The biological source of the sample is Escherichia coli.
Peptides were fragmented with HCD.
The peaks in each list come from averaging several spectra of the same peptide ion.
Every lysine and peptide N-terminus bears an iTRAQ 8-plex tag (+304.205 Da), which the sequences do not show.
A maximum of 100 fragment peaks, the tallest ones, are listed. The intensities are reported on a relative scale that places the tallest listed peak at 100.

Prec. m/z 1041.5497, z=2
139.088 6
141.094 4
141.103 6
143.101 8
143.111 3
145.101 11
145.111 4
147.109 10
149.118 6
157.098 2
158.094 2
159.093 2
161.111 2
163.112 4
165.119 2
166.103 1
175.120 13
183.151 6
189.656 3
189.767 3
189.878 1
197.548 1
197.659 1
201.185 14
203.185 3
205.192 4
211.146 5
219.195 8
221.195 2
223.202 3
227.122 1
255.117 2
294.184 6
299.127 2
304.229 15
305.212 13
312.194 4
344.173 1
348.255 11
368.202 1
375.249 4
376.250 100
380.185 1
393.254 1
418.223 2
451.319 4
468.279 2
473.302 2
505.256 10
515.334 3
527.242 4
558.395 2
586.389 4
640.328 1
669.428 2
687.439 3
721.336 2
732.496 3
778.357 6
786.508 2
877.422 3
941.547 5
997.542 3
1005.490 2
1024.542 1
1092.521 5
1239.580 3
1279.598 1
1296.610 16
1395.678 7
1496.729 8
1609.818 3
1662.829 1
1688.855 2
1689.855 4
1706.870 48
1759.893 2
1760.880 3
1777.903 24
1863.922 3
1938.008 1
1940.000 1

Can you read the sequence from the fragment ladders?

The precursor at m/z 1041.5497, charge 2+, has a neutral mass of 2081.085 Da.

y series, C-terminal end first, starting from the mass of water plus a proton (19.018):
y1 175.120: +156.102 = R
y3 418.223: +243.103 = possibly D + Q, or E + N, or G + W
y4 505.256: +87.033 = S
y6 721.336: +216.080 = possibly C + L/I, or D + T, or E + S
y7 778.357: +57.021 = G
y8 877.422: +99.065 = V
y9 1005.490: +128.068 = Q
y10 1092.521: +87.031 = S
y11 1239.580: +147.059 = F
y12 1296.610: +57.030 = G
y13 1395.678: +99.068 = V
y14 1496.729: +101.051 = T
y15 1609.818: +113.089 = L/I
y16 1706.870: +97.052 = P
Remainder from the last y ion to MH+: 375.22 = A with the terminal +304.21

The b series is read from the N-terminus and starts from a proton (1.007):
b1 376.250: +375.243 = A with the terminal +304.21
b2 473.302: +97.052 = P
b3 586.389: +113.087 = L/I
b4 687.439: +101.050 = T
b5 786.508: +99.069 = V

Putting the steps together: APLTVGFSQVG[gap 216.080]S[gap 243.103]R. This is not a full sequence. Mass does not tell L from I, so L stands for either.

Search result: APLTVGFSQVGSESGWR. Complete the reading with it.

- SE: calculated 216.075, observed 216.080
- GW: calculated 243.101, observed 243.103
The peptide's calculated mass is 2081.085 Da.

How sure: almost certain
Peaks accounted for: 157.098 int. VG, 158.094 y1-NH3, 159.093 immonium W, 175.120 y1, 183.151 int. PL-CO, 211.146 int. PL, 294.184 int. PLT-H2O, 305.212 intact tag, 312.194 int. PLT, 344.173 y2-NH3, 348.255 a1, 376.250 b1, 418.223 y3, 468.279 int. PLTVG, 473.302 b2, 505.256 y4, 558.395 a3, 586.389 b3, 669.428 b4-H2O, 687.439 b4, 721.336 y6, 778.357 y7, 786.508 b5, 877.422 y8, 1005.490 y9, 1092.521 y10, 1239.580 y11, 1279.598 y12-NH3, 1296.610 y12, 1395.678 y13, 1496.729 y14, 1609.818 y15, 1688.855 y16-H2O, 1689.855 y16-NH3, 1706.870 y16